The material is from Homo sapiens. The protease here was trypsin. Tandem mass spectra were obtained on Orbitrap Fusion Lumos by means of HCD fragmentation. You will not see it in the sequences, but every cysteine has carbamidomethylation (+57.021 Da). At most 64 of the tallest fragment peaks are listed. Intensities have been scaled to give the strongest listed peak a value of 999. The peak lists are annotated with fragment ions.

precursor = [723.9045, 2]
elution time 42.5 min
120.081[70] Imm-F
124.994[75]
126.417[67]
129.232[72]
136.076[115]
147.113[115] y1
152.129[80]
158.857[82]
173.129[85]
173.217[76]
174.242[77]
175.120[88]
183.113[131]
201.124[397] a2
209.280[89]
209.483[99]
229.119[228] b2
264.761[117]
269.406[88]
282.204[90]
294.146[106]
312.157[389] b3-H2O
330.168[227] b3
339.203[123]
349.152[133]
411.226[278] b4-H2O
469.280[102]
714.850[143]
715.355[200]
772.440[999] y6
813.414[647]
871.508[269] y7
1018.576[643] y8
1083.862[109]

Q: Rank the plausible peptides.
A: EVTVFVPTWQLK
ID confidence: confident

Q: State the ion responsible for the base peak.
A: The annotation at m/z 772.440 is y6, which stands for the last 6 residues (PTWQLK), charge 1+.

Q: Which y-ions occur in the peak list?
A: y1, y6, y7 and y8.

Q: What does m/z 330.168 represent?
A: The ion at m/z 330.168 is b3, corresponding to the first 3 residues (EVT), charge 1+.

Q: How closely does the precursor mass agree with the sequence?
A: Against the calculated m/z of 723.9032, the error is +1.8 ppm.